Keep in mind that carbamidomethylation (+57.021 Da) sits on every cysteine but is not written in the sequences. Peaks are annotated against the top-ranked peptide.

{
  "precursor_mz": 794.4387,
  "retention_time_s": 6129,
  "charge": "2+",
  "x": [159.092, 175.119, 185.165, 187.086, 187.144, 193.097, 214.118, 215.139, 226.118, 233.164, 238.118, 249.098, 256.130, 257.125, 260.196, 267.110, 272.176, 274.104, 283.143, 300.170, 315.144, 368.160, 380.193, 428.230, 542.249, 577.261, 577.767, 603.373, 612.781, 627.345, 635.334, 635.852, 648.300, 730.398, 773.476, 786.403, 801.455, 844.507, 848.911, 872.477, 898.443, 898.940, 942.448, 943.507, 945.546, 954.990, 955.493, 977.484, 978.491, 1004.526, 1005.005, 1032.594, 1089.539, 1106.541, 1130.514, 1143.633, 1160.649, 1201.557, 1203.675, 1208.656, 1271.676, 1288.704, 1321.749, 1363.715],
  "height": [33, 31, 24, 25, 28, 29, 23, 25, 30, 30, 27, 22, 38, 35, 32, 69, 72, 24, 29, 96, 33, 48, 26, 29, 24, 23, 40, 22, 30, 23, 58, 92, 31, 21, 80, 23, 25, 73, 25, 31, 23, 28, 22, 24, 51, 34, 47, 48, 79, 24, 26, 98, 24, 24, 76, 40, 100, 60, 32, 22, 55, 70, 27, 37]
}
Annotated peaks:
  159.09 immonium W
  260.20 y2
  272.18 a2
  300.17 b2
  428.23 b3
  603.37 y5
  635.85 y12-H2O 2+
  773.48 y7
  844.51 y8
  945.55 y9
  1032.59 y10
  1143.63 y11-NH3
  1160.65 y11
  1271.68 y12-NH3
  1288.70 y12
Rank 1: LWQQSTAGLTELLK
Estimated probability: 99%
Modifications: none
Calculated mass: 1586.8668 Da

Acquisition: The biological material was derived from Cricetulus griseus. Sample conditions: strain: CHO-K1 (monoclonal antibody producing); material: cells; medium: SFM-II; treatment: temperature shift to 31 °C. The protease here was trypsin. Instrument: Orbitrap Eclipse; fragmentation: HCD.